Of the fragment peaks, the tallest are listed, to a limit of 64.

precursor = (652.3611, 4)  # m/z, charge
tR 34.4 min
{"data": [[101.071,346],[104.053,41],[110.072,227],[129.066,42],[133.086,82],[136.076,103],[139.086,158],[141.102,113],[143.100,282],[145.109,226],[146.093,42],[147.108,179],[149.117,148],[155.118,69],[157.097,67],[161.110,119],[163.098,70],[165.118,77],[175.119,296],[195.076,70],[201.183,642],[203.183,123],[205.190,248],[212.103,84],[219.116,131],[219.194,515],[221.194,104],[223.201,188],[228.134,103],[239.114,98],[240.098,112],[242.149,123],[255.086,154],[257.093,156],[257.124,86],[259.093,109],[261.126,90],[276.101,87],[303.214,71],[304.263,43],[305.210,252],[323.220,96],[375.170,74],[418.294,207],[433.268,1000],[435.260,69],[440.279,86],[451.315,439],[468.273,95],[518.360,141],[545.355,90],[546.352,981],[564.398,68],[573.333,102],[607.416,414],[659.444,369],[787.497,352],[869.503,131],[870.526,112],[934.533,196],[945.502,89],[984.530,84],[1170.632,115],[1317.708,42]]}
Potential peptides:
- [iTRAQ8plex]-QLLQM[Oxidation]VQQFSVDFDK[iTRAQ8plex]R (confidence 0.99)
Mods: an iTRAQ 8-plex tag on the N-terminus, oxidation on M5 and an iTRAQ 8-plex tag on K15 | Calculated monoisotopic mass: 2605.4148 Da | Precursor error: +0.2 ppm | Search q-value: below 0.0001
Ion assignments: 175.119: y1+ | 607.416: y2+ | 869.503: y4+ | 435.260: y4++ | 984.530: y5+ | 1170.632: y7+ | 1317.708: y8+ | 433.268: b1+ | 546.352: b2+ | 659.444: b3+ | 787.497: b4+ | 934.533: b5+ | 518.360: a2+ | 375.170: int. QM[Oxidation]V | 101.071: imm(Q) | 104.053: imm(M) | 305.210: tag ion

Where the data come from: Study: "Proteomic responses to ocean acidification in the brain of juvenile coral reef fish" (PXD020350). Species sampled: Acanthochromis polyacanthus. Experimental condition: material: whole brain; time: juvenile, 5 weeks old; extract: protein, tryptic peptides, SCX fractionated; mixed channels: control and elevated CO2 (short-term, long-term, inter-generational) for sensitive and tolerant parental phenotypes. Digestion enzyme: trypsin. Instrument used: Q Exactive HF.